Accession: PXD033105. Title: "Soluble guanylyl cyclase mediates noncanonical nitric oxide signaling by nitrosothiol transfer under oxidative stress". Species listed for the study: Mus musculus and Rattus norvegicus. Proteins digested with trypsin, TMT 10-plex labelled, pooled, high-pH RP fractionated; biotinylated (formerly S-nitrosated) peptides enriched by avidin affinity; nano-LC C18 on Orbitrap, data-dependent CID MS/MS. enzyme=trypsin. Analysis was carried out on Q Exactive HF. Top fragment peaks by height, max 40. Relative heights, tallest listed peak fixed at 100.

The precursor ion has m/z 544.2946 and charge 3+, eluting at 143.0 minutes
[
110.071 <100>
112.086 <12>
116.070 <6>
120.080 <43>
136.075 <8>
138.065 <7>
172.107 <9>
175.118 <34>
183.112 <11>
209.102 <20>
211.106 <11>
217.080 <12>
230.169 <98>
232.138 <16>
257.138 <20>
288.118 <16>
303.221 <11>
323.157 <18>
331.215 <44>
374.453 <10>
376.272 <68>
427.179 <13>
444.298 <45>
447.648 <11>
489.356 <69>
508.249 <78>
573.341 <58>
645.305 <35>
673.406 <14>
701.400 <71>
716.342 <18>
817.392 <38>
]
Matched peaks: 175.118 [y1] | 232.138 [y2] | 508.249 [y4] | 645.305 [y5] | 323.157 [y5^2] | 716.342 [y6] | 817.392 [y7] | 331.215 [b1] | 444.298 [b2] | 573.341 [b3] | 701.400 [b4] | 303.221 [a1] | 673.406 [a4] | 209.102 [int(AH)] | 110.071 [imm(H)] | 112.086 [imm(R-NH3)] | 120.080 [imm(F)] | 230.169 [whole tag]
Leading candidate: [+229.1629]-TLEQITAHFEGR
Estimated probability: 0.99
Mods: a TMT 6/10/11-plex tag on the N-terminus
Matched intensity: 74%
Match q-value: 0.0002
Source protein: Solute carrier family 2, facilitated glucose transporter member 8 (Slc2a8, Q9JJZ1)
Location: 467-478